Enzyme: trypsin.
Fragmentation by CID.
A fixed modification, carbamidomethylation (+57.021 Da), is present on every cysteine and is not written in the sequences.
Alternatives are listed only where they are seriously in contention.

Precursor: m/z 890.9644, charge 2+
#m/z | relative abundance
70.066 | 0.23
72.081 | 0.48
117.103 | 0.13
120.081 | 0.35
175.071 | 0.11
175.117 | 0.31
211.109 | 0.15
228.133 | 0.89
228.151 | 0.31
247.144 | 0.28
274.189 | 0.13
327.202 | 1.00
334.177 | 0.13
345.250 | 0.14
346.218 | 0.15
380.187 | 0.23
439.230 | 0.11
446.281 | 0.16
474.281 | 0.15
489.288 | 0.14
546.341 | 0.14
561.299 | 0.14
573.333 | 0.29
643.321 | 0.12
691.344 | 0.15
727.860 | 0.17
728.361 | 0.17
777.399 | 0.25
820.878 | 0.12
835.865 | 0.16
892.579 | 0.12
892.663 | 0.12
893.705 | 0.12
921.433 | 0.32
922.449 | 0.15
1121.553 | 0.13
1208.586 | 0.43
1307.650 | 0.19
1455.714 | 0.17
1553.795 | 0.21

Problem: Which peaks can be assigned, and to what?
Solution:
* 489.29 = y3 +RWK
* 691.34 = y5 +SD
* 921.43 = y7 +TE
* 1121.55 = y9 +SI
* 1208.59 = y10 +S
* 1307.65 = y11 +V
* 727.86 = y12++ +F
* 1553.80 = y13 +V
* 777.40 = y13++
* 228.13 = b2 +VQ
* 327.20 = b3 +V
* 573.33 = b5 +FV
* 211.11 = b2-NH3
* 175.07 = internal-SS
* 247.14 = internal-VF
* 334.18 = internal-FVS
* 72.08 = immonium V
* 120.08 = immonium F
* 728.36 = y12++ iso1

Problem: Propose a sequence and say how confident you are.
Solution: VQVFVSSITESDRWK (confidence 99%)

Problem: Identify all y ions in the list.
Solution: y3, y5, y7, y9, y10, y11, y12 and y13.